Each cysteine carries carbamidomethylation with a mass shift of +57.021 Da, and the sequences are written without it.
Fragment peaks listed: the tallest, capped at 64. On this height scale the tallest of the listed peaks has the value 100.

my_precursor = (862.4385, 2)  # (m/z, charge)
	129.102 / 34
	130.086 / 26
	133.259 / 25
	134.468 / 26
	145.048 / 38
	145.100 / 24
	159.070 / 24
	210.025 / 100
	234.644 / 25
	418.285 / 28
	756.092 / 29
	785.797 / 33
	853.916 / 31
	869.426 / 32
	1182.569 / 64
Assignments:
m/z 869.426: y9
m/z 1182.569: y12
m/z 129.102: y1-H2O
m/z 130.086: y1-NH3
m/z 853.916: parent-NH3++
Call: KNDALGQQATATTGGYK
How sure: tentative

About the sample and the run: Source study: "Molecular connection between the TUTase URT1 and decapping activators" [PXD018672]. The specimen is from Arabidopsis thaliana. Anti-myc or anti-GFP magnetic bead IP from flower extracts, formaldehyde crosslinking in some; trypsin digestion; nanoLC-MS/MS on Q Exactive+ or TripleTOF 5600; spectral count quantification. Digested with trypsin.